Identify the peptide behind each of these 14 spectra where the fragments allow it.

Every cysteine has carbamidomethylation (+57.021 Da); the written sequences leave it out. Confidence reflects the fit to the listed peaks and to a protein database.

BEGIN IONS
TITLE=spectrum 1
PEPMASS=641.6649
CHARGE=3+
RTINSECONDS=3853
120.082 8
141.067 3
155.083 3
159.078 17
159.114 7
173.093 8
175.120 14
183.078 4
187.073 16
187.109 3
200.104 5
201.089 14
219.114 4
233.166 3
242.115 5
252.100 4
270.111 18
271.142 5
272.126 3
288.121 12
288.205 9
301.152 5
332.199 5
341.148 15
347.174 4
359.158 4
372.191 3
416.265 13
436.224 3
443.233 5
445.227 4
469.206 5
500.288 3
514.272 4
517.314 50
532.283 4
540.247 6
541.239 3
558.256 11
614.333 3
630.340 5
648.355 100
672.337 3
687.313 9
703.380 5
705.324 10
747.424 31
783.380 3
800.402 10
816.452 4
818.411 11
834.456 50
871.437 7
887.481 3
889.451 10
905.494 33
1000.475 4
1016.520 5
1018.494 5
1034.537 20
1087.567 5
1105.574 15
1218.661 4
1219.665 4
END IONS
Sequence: DATAQAFLAEASVMTQLR
Probability correct: 0.99
Alternatives: -
Chemical formula: C82H135N23O28S
Explained intensity: 92%
Backbone bonds with an ion: 15 of 17
Matched peaks:
m/z 120.082: Imm-F
m/z 155.083: internal-AT-H2O
m/z 159.078: a2+
m/z 159.114: internal-SV-CO
m/z 173.093: internal-AT
m/z 175.120: y1+
m/z 183.078: internal-AE-H2O
m/z 187.073: b2+
m/z 187.109: internal-SV
m/z 200.104: internal-AQ
m/z 201.089: internal-AE
m/z 219.114: internal-AF
m/z 270.111: b3-H2O+
m/z 271.142: internal-AQA
m/z 272.126: internal-AEA
m/z 288.121: b3+
m/z 288.205: y2+
m/z 301.152: internal-TAQ
m/z 332.199: internal-AFL
m/z 341.148: b4-H2O+
m/z 347.174: internal-QAF
m/z 359.158: b4+
m/z 372.191: internal-ATAQ
m/z 416.265: y3+
m/z 469.206: b5-H2O+
m/z 500.288: y4-NH3+
m/z 517.314: y4+
m/z 540.247: b6-H2O+
m/z 558.256: b6+
m/z 630.340: y5-H2O+
m/z 648.355: y5+
m/z 687.313: b7-H2O+
m/z 705.324: b7+
m/z 747.424: y6+
m/z 800.402: b8-H2O+
m/z 816.452: y7-H2O+
m/z 818.411: b8+
m/z 834.456: y7+
m/z 871.437: b9-H2O+
m/z 887.481: y8-H2O+
m/z 889.451: b9+
m/z 905.494: y8+
m/z 1000.475: b10-H2O+
m/z 1016.520: y9-H2O+
m/z 1018.494: b10+
m/z 1034.537: y9+
m/z 1087.567: y10-H2O+
m/z 1105.574: y10+
m/z 1218.661: y11+
m/z 1219.665: y11+ 13C

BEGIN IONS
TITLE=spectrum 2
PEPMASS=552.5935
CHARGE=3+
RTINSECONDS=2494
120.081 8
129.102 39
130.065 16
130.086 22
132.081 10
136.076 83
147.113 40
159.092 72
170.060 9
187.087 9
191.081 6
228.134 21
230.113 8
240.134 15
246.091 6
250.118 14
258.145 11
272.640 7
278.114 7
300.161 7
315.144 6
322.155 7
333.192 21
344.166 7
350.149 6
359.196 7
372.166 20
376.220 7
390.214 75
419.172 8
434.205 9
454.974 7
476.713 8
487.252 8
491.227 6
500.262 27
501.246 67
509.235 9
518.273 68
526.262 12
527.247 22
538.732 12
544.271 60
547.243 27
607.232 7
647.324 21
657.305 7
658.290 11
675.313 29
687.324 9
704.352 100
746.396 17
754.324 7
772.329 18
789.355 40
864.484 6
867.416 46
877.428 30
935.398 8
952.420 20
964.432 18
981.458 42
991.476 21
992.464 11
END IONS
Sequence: KETQGMNYWQGWK
Probability correct: 0.99
Alternatives: -
Chemical formula: C75H106N20O21S
Explained intensity: 79%
Backbone bonds with an ion: 11 of 12
Matched peaks:
m/z 129.102: y1-H2O+
m/z 130.086: y1-NH3+
m/z 136.076: Imm-Y
m/z 147.113: y1+
m/z 159.092: Imm-W
m/z 230.113: internal-TQ
m/z 240.134: b2-H2O+
m/z 246.091: internal-MN
m/z 250.118: internal-NY-CO
m/z 258.145: b2+
m/z 272.640: b5++
m/z 278.114: internal-NY
m/z 315.144: internal-WQ
m/z 322.155: internal-YW-CO
m/z 333.192: y2+
m/z 344.166: y5-NH3++
m/z 350.149: internal-YW
m/z 359.196: b3+
m/z 372.166: internal-WQG
m/z 390.214: y3+
m/z 476.713: b8++
m/z 487.252: b4+
m/z 500.262: y4-H2O+
m/z 501.246: y4-NH3+
m/z 518.273: y4+
m/z 526.262: b5-H2O+
m/z 527.247: b5-NH3+
m/z 544.271: b5+
m/z 657.305: b6-H2O+
m/z 658.290: b6-NH3+
m/z 675.313: b6+
m/z 687.324: y5-NH3+
m/z 704.352: y5+
m/z 772.329: b7-NH3+
m/z 789.355: b7+
m/z 867.416: y6+
m/z 935.398: b8-NH3+
m/z 952.420: b8+
m/z 964.432: y7-NH3+
m/z 981.458: y7+

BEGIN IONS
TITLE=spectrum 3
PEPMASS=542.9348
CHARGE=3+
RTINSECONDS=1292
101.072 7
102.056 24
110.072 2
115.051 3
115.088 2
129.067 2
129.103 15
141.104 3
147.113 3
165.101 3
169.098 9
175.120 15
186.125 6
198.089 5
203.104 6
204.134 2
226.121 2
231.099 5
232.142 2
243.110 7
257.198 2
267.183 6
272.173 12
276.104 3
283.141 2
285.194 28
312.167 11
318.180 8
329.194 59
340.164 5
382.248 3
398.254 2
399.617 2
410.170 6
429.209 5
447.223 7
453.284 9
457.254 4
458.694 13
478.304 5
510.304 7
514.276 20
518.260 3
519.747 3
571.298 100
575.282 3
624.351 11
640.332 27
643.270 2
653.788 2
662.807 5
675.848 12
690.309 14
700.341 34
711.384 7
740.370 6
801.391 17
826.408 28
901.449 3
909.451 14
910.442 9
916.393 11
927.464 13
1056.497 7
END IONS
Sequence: KGVPAGNSDTEGGQPGR
Probability correct: 0.99
Alternatives: -
Chemical formula: C65H107N23O26
Explained intensity: 72%
Backbone bonds with an ion: 15 of 16
Matched peaks:
m/z 101.072: Imm-Q
m/z 102.056: Imm-E
m/z 115.051: internal-GG
m/z 129.067: internal-AG
m/z 165.101: y3++
m/z 169.098: b2-NH3+
m/z 175.120: y1+
m/z 186.125: b2+
m/z 203.104: internal-TE-CO
m/z 226.121: internal-QP
m/z 231.099: internal-TE
m/z 232.142: y2+
m/z 243.110: internal-AGN
m/z 257.198: a3+
m/z 267.183: b3-H2O+
m/z 283.141: internal-GQP
m/z 285.194: b3+
m/z 312.167: y3-NH3+
m/z 329.194: y3+
m/z 340.164: internal-PAGN
m/z 382.248: b4+
m/z 453.284: b5+
m/z 457.254: y4+
m/z 510.304: b6+
m/z 514.276: y5+
m/z 519.747: b11-H2O++
m/z 571.298: y6+
m/z 624.351: b7+
m/z 662.807: y14-H2O++
m/z 700.341: y7+
m/z 711.384: b8+
m/z 801.391: y8+
m/z 826.408: b9+
m/z 909.451: b10-H2O+
m/z 927.464: b10+
m/z 1056.497: b11+

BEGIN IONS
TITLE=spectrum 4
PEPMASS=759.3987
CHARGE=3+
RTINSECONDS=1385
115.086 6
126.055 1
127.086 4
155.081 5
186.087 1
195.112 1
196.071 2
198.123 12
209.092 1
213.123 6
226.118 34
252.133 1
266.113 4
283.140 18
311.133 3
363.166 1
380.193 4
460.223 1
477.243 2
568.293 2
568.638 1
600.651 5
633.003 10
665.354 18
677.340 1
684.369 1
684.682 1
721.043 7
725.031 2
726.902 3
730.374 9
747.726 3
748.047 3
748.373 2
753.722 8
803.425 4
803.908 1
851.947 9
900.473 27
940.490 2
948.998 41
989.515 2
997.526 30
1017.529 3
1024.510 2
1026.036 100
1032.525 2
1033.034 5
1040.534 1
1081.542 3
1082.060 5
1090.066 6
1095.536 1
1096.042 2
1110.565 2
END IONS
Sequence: PQGPPPPPQGGRPHRPPQGQPP
Probability correct: 0.90
Alternatives: -
Chemical formula: C101H154N34O27
Explained intensity: 81%
Backbone bonds with an ion: 8 of 21
Matched peaks:
m/z 127.086: internal-GP-CO
m/z 155.081: internal-GP
m/z 186.087: internal-QG
m/z 195.112: y2-H2O+
m/z 198.123: a2+
m/z 209.092: b2-NH3+
m/z 213.123: y2+
m/z 226.118: b2+
m/z 252.133: internal-GPP
m/z 266.113: b3-NH3+
m/z 283.140: b3+
m/z 363.166: b4-NH3+
m/z 380.193: b4+
m/z 460.223: b5-NH3+
m/z 477.243: b5+
m/z 665.354: y19+++
m/z 753.722: parent-NH3+++
m/z 803.425: y15++
m/z 851.947: y16++
m/z 900.473: y17++
m/z 940.490: y18-NH3++
m/z 948.998: y18++
m/z 997.526: y19++
m/z 1017.529: y20-NH3++
m/z 1026.036: y20++
m/z 1032.525: b20++
m/z 1081.542: y21-NH3++
m/z 1090.066: y21++

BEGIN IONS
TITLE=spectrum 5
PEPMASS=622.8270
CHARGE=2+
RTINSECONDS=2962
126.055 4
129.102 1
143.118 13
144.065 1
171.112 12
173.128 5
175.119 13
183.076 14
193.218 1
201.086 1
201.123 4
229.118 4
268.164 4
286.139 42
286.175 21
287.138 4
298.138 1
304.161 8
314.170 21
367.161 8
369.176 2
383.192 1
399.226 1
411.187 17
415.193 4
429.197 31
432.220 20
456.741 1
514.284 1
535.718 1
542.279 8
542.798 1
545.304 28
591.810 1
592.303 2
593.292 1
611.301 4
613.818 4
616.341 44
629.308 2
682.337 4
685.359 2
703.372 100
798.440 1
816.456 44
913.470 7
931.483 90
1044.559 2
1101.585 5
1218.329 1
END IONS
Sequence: [+42.0106]-TGLDLSAIQER
Probability correct: 0.99
Alternatives: -
Chemical formula: C52H89N15O20
Explained intensity: 95%
Backbone bonds with an ion: 10 of 10
Matched peaks:
m/z 143.118: internal-GL-CO
m/z 144.065: b1+
m/z 171.112: internal-GL
m/z 173.128: internal-LS-CO
m/z 175.119: y1+
m/z 183.076: b2-H2O+
m/z 201.086: b2+
m/z 201.123: internal-LS
m/z 229.118: internal-LD
m/z 286.139: internal-GLD
m/z 286.175: a3+
m/z 287.138: y2-NH3+
m/z 304.161: y2+
m/z 314.170: b3+
m/z 399.226: internal-GLDL
m/z 411.187: b4-H2O+
m/z 415.193: y3-NH3+
m/z 429.197: b4+
m/z 432.220: y3+
m/z 514.284: a5+
m/z 542.279: b5+
m/z 545.304: y4+
m/z 611.301: b6-H2O+
m/z 613.818: parent-H2O++
m/z 616.341: y5+
m/z 629.308: b6+
m/z 682.337: b7-H2O+
m/z 685.359: y6-H2O+
m/z 703.372: y6+
m/z 798.440: y7-H2O+
m/z 816.456: y7+
m/z 913.470: y8-H2O+
m/z 931.483: y8+
m/z 1044.559: y9+
m/z 1101.585: y10+

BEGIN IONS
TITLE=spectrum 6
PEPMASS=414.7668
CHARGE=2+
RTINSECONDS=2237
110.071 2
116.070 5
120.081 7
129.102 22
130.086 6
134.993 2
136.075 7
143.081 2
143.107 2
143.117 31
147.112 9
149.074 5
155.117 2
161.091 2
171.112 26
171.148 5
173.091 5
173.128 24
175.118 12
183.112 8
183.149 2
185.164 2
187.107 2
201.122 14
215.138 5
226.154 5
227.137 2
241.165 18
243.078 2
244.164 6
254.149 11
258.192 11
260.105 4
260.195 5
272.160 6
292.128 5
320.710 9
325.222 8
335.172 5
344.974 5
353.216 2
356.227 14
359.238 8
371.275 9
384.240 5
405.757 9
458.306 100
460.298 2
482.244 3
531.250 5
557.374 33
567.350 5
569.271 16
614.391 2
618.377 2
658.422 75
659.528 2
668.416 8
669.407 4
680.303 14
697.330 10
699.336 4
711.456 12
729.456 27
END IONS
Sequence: [+42.0106]-GATVVVIK
Probability correct: 0.45
Alternatives: something unlisted, 0.55
Matched peaks:
m/z 129.102: y1-H2O+
m/z 130.086: y1-NH3+
m/z 143.081: a2+
m/z 147.112: y1+
m/z 260.195: y2+
m/z 405.757: parent-H2O++

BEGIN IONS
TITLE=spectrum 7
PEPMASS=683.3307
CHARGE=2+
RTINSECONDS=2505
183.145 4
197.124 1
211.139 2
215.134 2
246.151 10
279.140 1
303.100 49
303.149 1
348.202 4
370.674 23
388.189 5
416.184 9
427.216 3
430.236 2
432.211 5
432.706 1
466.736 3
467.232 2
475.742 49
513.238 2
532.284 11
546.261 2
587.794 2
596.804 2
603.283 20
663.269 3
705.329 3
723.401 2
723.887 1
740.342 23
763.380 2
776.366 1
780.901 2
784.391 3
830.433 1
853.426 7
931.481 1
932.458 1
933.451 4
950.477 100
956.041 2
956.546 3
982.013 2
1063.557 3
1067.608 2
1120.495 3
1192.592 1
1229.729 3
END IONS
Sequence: [+42.0106]-MEIPIHGNGEAR
Probability correct: 0.99
Alternatives: -
Chemical formula: C57H92N18O19S
Explained intensity: 84%
Backbone bonds with an ion: 7 of 11
Matched peaks:
m/z 303.100: b2+
m/z 348.202: internal-PIH
m/z 370.674: y7++
m/z 388.189: a3+
m/z 416.184: b3+
m/z 427.216: y8++
m/z 466.736: y9-H2O++
m/z 467.232: y9-NH3++
m/z 475.742: y9++
m/z 513.238: b4+
m/z 532.284: y10++
m/z 546.261: y5+
m/z 587.794: y11-H2O++
m/z 596.804: y11++
m/z 603.283: y6+
m/z 740.342: y7+
m/z 763.380: b6+
m/z 853.426: y8+
m/z 932.458: y9-H2O+
m/z 933.451: y9-NH3+
m/z 950.477: y9+
m/z 1063.557: y10+

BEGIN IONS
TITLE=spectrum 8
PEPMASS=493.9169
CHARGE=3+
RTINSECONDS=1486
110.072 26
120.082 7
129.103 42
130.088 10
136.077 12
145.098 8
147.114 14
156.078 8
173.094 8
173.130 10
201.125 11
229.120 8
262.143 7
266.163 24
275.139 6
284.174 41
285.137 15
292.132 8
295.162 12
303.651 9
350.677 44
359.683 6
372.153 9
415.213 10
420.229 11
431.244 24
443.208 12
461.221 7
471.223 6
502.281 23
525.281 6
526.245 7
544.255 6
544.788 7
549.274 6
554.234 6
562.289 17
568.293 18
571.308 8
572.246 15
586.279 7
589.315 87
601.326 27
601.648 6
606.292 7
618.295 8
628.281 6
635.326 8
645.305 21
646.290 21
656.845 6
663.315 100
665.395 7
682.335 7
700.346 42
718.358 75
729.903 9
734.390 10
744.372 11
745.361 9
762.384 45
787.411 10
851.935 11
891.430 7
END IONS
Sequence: KYQEGGVESAFHK
Probability correct: 0.99
Alternatives: -
Chemical formula: C66H98N18O21
Explained intensity: 77%
Backbone bonds with an ion: 10 of 12
Matched peaks:
m/z 110.072: Imm-H
m/z 120.082: Imm-F
m/z 129.103: y1-H2O+
m/z 130.088: y1-NH3+
m/z 136.077: Imm-Y
m/z 147.114: y1+
m/z 201.125: internal-VE-CO
m/z 229.120: internal-VE
m/z 266.163: y2-H2O+
m/z 275.139: b4++
m/z 284.174: y2+
m/z 285.137: internal-FH
m/z 292.132: internal-YQ
m/z 295.162: y5++
m/z 303.651: b5++
m/z 350.677: y6-H2O++
m/z 359.683: y6++
m/z 372.153: internal-QEGG
m/z 420.229: b3+
m/z 431.244: y3+
m/z 443.208: internal-SAFH
m/z 502.281: y4+
m/z 549.274: b4+
m/z 571.308: y5-H2O+
m/z 586.279: y11-NH3++
m/z 589.315: y5+
m/z 606.292: b5+
m/z 645.305: b6-H2O+
m/z 646.290: b6-NH3+
m/z 663.315: b6+
m/z 700.346: y6-H2O+
m/z 718.358: y6+
m/z 734.390: a7+
m/z 744.372: b7-H2O+
m/z 745.361: b7-NH3+
m/z 762.384: b7+
m/z 891.430: b8+

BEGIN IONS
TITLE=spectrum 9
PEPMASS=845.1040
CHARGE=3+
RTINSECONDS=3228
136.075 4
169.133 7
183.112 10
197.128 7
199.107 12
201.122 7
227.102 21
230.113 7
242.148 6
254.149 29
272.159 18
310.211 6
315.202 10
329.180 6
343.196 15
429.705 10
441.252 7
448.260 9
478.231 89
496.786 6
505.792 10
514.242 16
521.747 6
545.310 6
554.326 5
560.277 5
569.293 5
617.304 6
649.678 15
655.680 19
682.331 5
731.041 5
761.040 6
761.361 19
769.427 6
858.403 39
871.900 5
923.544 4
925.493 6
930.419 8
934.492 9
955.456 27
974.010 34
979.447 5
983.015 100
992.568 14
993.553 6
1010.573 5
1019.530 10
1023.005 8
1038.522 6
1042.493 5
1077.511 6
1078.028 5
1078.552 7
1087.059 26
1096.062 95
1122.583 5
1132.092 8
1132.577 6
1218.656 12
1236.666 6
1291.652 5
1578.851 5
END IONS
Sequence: LSAAPEPPPRPPPALSPPGSGPGSGSR
Probability correct: 0.90
Alternatives: -
Chemical formula: C111H177N33O35
Explained intensity: 67%
Backbone bonds with an ion: 10 of 26
Matched peaks:
m/z 183.112: b2-H2O+
m/z 199.107: internal-PE-CO
m/z 201.122: b2+
m/z 227.102: internal-PE
m/z 230.113: internal-SAA
m/z 254.149: b3-H2O+
m/z 272.159: b3+
m/z 315.202: a4+
m/z 343.196: b4+
m/z 429.705: y10++
m/z 478.231: y11++
m/z 521.747: y12++
m/z 560.277: y6+
m/z 569.293: b6+
m/z 617.304: y7+
m/z 858.403: y10+
m/z 934.492: y20++
m/z 955.456: y11+
m/z 974.010: y21-H2O++
m/z 983.015: y21++
m/z 1038.522: y22-H2O++
m/z 1042.493: y12+
m/z 1087.059: y23-H2O++
m/z 1096.062: y23++
m/z 1122.583: y24-H2O++
m/z 1578.851: b16+

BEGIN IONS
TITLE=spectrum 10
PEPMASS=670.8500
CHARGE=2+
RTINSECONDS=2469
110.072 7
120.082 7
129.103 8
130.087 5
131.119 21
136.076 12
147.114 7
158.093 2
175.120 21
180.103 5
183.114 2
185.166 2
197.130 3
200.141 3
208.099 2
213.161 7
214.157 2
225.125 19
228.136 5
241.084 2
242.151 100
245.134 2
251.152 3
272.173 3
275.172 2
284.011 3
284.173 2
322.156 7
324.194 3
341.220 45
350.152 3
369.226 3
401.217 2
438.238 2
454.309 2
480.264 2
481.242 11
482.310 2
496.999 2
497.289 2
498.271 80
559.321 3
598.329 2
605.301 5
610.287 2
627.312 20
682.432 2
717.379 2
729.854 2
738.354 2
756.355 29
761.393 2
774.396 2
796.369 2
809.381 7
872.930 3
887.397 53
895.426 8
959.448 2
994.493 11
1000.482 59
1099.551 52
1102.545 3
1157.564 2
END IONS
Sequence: LQVLMEEPPER
Probability correct: 0.99
Alternatives: -
Chemical formula: C58H97N15O19S
Explained intensity: 76%
Backbone bonds with an ion: 8 of 10
Matched peaks:
m/z 158.093: y1-NH3+
m/z 175.120: y1+
m/z 185.166: internal-VL-CO
m/z 200.141: internal-QV-CO
m/z 213.161: internal-VL
m/z 214.157: a2+
m/z 225.125: b2-NH3+
m/z 228.136: internal-QV
m/z 242.151: b2+
m/z 245.134: internal-LM
m/z 324.194: b3-NH3+
m/z 341.220: b3+
m/z 401.217: y3+
m/z 454.309: b4+
m/z 480.264: y4-H2O+
m/z 481.242: y4-NH3+
m/z 498.271: y4+
m/z 605.301: y10-H2O++
m/z 610.287: y5-NH3+
m/z 627.312: y5+
m/z 756.355: y6+
m/z 887.397: y7+
m/z 1000.482: y8+
m/z 1099.551: y9+

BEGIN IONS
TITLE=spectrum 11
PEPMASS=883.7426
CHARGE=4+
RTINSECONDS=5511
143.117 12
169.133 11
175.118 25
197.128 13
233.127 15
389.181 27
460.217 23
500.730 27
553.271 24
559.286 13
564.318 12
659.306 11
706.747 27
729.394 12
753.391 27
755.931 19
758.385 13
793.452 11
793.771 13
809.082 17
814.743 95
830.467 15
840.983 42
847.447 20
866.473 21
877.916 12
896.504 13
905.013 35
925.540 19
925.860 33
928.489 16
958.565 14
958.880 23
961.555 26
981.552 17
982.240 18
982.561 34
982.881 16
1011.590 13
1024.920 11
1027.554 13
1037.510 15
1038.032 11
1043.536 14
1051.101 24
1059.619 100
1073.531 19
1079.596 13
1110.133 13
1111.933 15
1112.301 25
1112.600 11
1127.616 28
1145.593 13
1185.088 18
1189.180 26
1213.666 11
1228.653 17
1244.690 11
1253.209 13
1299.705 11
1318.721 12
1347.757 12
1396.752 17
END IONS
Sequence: AGAPYQAVGLVQGTTPVLQGLNGAVFRPEVPLRR
Probability correct: 0.90
Alternatives: -
Chemical formula: C159H259N47O44
Explained intensity: 42%
Backbone bonds with an ion: 14 of 33
Matched peaks:
m/z 175.118: y1+
m/z 389.181: internal-PYQ
m/z 460.217: b5+
m/z 559.286: internal-PYQAV
m/z 659.306: b7+
m/z 706.747: y19+++
m/z 755.931: y13++
m/z 758.385: b8+
m/z 840.983: y15++
m/z 896.504: y16-NH3++
m/z 905.013: y16++
m/z 925.540: y26+++
m/z 928.489: b10+
m/z 958.565: y27+++
m/z 961.555: y17++
m/z 982.240: y28+++
m/z 1024.920: y29+++
m/z 1027.554: b11+
m/z 1051.101: y19-NH3++
m/z 1059.619: y19++
m/z 1110.133: y20++
m/z 1189.180: y22++
m/z 1244.690: y23-NH3++
m/z 1253.209: y23++

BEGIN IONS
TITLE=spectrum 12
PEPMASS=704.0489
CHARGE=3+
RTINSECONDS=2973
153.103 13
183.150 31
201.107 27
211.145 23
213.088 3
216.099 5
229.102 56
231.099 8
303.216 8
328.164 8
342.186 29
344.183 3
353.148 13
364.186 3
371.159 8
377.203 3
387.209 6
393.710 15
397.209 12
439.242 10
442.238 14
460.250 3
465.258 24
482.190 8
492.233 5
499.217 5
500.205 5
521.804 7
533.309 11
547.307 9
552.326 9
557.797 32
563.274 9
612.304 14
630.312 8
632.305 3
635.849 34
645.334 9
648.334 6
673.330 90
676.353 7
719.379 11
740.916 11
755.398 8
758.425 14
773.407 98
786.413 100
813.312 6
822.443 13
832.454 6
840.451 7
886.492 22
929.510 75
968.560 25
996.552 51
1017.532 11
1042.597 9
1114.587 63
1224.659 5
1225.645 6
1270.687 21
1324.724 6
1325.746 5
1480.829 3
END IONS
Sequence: RQSATEIPLPMLPLADTEK
Probability correct: 0.99
Alternatives: -
Chemical formula: C92H156N24O30S
Explained intensity: 69%
Backbone bonds with an ion: 11 of 18
Matched peaks:
m/z 183.150: internal-IP-CO
m/z 201.107: internal-PM-CO
m/z 211.145: internal-IP
m/z 213.088: internal-TE-H2O
m/z 216.099: internal-QS
m/z 229.102: internal-PM
m/z 231.099: internal-TE
m/z 328.164: b6-H2O++
m/z 342.186: internal-LPM
m/z 344.183: internal-TEI
m/z 377.203: y3+
m/z 387.209: y7++
m/z 393.710: b7++
m/z 397.209: internal-PLAD
m/z 439.242: internal-PLPM
m/z 442.238: b8++
m/z 492.233: y4+
m/z 547.307: b10++
m/z 552.326: internal-PLPML
m/z 557.797: y10++
m/z 563.274: y5+
m/z 645.334: a6+
m/z 673.330: b6+
m/z 676.353: y6+
m/z 755.398: y7-H2O+
m/z 773.407: y7+
m/z 786.413: b7+
m/z 886.492: y8+
m/z 968.560: a9+
m/z 996.552: b9+
m/z 1017.532: y9+
m/z 1114.587: y10+
m/z 1324.724: y12+

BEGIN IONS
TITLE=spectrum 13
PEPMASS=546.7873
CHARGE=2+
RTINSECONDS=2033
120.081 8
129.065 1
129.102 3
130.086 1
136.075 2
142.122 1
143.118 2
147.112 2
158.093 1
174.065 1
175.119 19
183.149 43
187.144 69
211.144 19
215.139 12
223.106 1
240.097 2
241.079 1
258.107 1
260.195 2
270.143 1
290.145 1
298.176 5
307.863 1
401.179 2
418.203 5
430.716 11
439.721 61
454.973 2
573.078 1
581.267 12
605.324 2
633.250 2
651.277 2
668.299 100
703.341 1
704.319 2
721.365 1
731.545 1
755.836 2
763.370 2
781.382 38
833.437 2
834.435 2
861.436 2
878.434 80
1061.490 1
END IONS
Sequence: TLPLSYQDR
Probability correct: 0.99
Alternatives: -
Chemical formula: C48H77N13O16
Explained intensity: 91%
Backbone bonds with an ion: 7 of 8
Matched peaks:
m/z 136.075: Imm-Y
m/z 158.093: y1-NH3+
m/z 175.119: y1+
m/z 183.149: internal-LP-CO
m/z 187.144: a2+
m/z 211.144: internal-LP
m/z 215.139: b2+
m/z 290.145: y2+
m/z 298.176: internal-PLS
m/z 401.179: y3-NH3+
m/z 418.203: y3+
m/z 430.716: y7-H2O++
m/z 439.721: y7++
m/z 581.267: y4+
m/z 651.277: y5-NH3+
m/z 668.299: y5+
m/z 763.370: y6-H2O+
m/z 781.382: y6+
m/z 878.434: y7+

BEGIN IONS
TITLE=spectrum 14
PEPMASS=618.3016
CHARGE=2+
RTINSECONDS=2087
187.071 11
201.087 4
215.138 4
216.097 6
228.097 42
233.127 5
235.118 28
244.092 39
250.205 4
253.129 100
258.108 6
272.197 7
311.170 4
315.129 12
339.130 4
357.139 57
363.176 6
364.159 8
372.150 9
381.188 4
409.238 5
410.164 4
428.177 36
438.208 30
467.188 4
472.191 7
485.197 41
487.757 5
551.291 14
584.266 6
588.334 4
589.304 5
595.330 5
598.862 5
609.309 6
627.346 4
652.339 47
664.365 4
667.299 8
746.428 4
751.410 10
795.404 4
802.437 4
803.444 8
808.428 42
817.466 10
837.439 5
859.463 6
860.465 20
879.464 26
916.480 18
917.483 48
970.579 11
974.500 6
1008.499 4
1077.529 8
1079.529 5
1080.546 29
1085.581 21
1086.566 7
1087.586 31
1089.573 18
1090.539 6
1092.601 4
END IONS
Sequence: [+42.0106]-AGGEAGVTLGQPH
Probability correct: 0.99
Alternatives: -
Chemical formula: C52H82N16O19
Explained intensity: 63%
Backbone bonds with an ion: 9 of 12
Matched peaks:
m/z 187.071: internal-GE
m/z 201.087: internal-EA
m/z 215.138: internal-TL
m/z 228.097: b3+
m/z 235.118: y2-H2O+
m/z 244.092: internal-GGE
m/z 253.129: y2+
m/z 258.108: internal-GEA
m/z 315.129: internal-GGEA
m/z 339.130: b4-H2O+
m/z 357.139: b4+
m/z 363.176: y3-H2O+
m/z 364.159: y3-NH3+
m/z 381.188: y3+
m/z 410.164: b5-H2O+
m/z 428.177: b5+
m/z 438.208: y4+
m/z 467.188: b6-H2O+
m/z 485.197: b6+
m/z 551.291: y5+
m/z 584.266: b7+
m/z 652.339: y6+
m/z 667.299: b8-H2O+
m/z 751.410: y7+
m/z 808.428: y8+
m/z 879.464: y9+
m/z 1008.499: y10+

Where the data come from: Organism of origin: Homo sapiens. These are HCD spectra.